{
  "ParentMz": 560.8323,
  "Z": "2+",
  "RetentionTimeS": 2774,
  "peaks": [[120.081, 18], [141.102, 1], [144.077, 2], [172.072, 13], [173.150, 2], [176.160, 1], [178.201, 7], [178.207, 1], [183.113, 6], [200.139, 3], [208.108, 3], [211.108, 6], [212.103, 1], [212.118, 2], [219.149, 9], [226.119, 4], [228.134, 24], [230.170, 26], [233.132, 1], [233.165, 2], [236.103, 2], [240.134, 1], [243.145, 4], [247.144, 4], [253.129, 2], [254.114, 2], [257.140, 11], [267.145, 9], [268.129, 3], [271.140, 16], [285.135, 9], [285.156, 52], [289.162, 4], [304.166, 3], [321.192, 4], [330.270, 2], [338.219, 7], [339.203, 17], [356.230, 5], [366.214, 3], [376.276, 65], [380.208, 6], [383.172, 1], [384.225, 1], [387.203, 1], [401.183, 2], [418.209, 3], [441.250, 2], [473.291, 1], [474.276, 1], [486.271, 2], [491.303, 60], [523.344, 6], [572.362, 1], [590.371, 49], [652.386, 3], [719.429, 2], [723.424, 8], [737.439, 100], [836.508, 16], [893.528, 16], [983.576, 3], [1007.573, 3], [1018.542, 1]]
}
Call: INGVFVDK[+229.1629]
Probability correct: 99%
Not ruled out: none found
Formula: C49[13C]4H86N11[15N]O14 | Precursor mass error: +0.8 ppm | Bonds covered: 7 of 7 | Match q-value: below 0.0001 | Protein: Na(+)/H(+) exchange regulatory cofactor NHE-RF3 (Pdzk1, Q9JIL4) | Organism: Mus musculus | Neutral mass: 1119.650 Da | Stretches of unproven order: none
Peak annotations:
120.081  Imm-F
144.077  internal NG-CO
172.072  internal NG
200.139  a2+
211.108  b2-NH3+
219.149  internal VF-CO
228.134  b2+
230.170  cleaved tag
247.144  internal VF
267.145  b3-H2O+
268.129  b3-NH3+
271.140  internal NGV
285.156  b3+
304.166  internal GVF
356.230  a4+
366.214  b4-H2O+
376.276  y1+
384.225  b4+
418.209  internal NGVF
473.291  y2-H2O+
474.276  y2-NH3+
491.303  y2+
572.362  y3-H2O+
590.371  y3+
719.429  y4-H2O+
737.439  y4+
836.508  y5+
893.528  y6+
1007.573  y7+

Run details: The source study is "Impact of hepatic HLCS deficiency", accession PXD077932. The material is from Mus musculus. Sample details: run type: fraction series; material: liver; genotype: Hlcs floxed; time: 24 h fasted; tmt mix: eGFP-injected control and iCre-injected Hlcs liver knockout; fraction: 13. Enzyme used for proteolysis: trypsin. Fragmentation was carried out by HCD, with Orbitrap Fusion Lumos as the instrument.